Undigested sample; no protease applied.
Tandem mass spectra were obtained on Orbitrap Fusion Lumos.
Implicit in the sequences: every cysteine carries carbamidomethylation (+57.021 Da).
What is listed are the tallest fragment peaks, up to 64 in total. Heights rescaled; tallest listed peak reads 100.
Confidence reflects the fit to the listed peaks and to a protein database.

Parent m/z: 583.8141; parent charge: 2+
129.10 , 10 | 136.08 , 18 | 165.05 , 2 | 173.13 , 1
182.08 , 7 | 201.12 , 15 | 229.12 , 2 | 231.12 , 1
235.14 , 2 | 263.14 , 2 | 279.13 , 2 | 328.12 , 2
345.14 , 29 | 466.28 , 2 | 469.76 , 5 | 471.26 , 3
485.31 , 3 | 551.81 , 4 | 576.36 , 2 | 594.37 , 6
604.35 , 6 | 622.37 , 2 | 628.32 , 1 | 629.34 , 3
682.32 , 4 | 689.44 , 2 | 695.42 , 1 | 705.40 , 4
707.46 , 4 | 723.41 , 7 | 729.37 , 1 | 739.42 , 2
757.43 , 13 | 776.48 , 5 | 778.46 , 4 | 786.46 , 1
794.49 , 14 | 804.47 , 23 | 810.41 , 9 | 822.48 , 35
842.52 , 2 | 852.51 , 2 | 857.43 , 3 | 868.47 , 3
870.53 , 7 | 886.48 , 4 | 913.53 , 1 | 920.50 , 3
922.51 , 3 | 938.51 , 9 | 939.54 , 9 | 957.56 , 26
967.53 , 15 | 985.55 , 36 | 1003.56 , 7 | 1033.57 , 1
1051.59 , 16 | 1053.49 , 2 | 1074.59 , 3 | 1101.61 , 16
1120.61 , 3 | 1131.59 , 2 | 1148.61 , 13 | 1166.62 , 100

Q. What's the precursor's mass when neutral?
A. That works out to 1165.614 Da: (m/z − 1.00728) × 2.

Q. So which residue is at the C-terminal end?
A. Residue: tyrosine (Y).

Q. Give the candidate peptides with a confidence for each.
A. DLKKHTVYY - confident, 99%

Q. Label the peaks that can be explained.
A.
m/z 136.08: imm(Y)
m/z 182.08: y(1)
m/z 201.12: a(2)
m/z 229.12: b(2)
m/z 235.14: int VY-CO
m/z 263.14: int VY
m/z 345.14: y(2)
m/z 466.28: int KHTV
m/z 469.76: y(7)++
m/z 485.31: b(4)
m/z 594.37: a(5)
m/z 604.35: b(5)-H2O
m/z 622.37: b(5)
m/z 682.32: y(5)
m/z 695.42: a(6)
m/z 705.40: b(6)-H2O
m/z 723.41: b(6)
m/z 794.49: a(7)
m/z 804.47: b(7)-H2O
m/z 810.41: y(6)
m/z 822.48: b(7)
m/z 920.50: y(7)-H2O
m/z 938.51: y(7)
m/z 967.53: b(8)-H2O
m/z 985.55: b(8)
m/z 1033.57: y(8)-H2O
m/z 1051.59: y(8)
m/z 1166.62: parent

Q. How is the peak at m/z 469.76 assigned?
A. Peak m/z 469.76 -> y(7)++: the last 7 residues (KKHTVYY), charge 2+.

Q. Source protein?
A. Ubiquitin-protein ligase E3B (UBE3B, Q7Z3V4, Homo sapiens), residues 935 to 943.

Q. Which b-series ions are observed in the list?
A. b2, b4, b5, b6, b7 and b8.